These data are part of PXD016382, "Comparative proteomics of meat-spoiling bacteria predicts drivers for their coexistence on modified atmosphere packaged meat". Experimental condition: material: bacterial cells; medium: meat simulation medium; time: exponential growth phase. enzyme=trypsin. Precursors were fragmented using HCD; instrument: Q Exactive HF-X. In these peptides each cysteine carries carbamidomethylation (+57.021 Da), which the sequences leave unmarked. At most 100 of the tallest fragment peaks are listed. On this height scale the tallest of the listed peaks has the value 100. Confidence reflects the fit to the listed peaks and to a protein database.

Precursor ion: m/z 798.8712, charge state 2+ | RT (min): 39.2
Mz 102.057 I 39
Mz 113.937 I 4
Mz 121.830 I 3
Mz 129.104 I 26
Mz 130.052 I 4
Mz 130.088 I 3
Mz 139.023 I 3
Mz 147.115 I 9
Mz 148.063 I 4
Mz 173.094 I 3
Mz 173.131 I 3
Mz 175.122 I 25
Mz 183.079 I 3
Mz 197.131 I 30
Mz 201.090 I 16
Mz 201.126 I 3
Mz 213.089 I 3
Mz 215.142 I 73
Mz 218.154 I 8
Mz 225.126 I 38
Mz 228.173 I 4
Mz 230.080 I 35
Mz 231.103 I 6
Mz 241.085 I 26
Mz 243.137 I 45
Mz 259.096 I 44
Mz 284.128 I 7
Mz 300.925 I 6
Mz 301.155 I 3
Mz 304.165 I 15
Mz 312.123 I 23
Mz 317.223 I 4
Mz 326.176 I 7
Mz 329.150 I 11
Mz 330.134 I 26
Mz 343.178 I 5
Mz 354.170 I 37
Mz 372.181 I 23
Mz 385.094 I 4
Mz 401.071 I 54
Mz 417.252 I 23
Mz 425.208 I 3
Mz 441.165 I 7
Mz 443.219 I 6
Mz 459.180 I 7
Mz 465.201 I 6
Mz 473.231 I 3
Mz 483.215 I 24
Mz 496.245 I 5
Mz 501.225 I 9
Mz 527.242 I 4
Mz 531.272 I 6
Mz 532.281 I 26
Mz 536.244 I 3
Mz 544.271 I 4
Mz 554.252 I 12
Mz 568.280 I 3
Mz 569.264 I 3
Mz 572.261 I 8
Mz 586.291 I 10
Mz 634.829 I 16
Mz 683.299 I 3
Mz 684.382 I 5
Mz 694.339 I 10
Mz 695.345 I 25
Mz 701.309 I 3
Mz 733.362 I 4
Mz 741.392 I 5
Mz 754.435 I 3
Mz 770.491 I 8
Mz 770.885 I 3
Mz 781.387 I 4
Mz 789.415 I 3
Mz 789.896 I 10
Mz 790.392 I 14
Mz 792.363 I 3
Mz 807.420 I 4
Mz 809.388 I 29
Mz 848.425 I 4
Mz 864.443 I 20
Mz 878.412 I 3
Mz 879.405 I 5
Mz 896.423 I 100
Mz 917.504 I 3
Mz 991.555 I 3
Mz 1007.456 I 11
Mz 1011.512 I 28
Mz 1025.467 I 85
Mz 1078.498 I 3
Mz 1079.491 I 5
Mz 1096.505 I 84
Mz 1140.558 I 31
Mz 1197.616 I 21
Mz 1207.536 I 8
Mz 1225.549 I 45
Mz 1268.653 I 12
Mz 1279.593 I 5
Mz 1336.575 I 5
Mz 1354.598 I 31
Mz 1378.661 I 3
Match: ELEEAESNYDLER
Est. probability: 0.90
Also possible: none in contention
Monoisotopic mass: 1595.6951 Da | Precursor error: +20.5 ppm | Bonds covered: 11 of 12 | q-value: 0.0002 | Source protein: Chaperone protein ClpB (clpB, A0AAW9JUB3) | Position in protein: 487-499 | Taxon: Carnobacterium maltaromaticum | Measured neutral mass: 1595.728 Da | Order taken from the database: E1-L2
Assignments:
102.057	a1
173.094	int EA-28
175.122	y1
183.079	int EA-18
201.090	int EA
215.142	a2
225.126	b2-18
231.103	int EE-28
241.085	int EE-18
243.137	b2
259.096	int EE
304.165	y2
312.123	int EEA-18
330.134	int EEA
354.170	b3-18
372.181	b3
417.252	y3
443.219	int LEEA
459.180	int EEAE
473.231	a4
483.215	b4-18
501.225	b4
532.281	y4
544.271	a5
554.252	b5-18
572.261	b5
683.299	b6-18
695.345	y5
701.309	b6
792.363	y6-17
809.388	y6
878.412	y7-18
896.423	y7
1007.456	y8-18
1025.467	y8
1078.498	y9-18
1096.505	y9
1207.536	y10-18
1225.549	y10
1336.575	y11-18
1354.598	y11
Apparently also in the isolation window: DNVKEFGLYNQNR [z=2] - b2 230.080, b3 329.150, y4 531.272, b5 586.291, y5 694.339, b6 733.362, y6 807.420, y7 864.443, y8 1011.512, y9 1140.558, y10 1268.653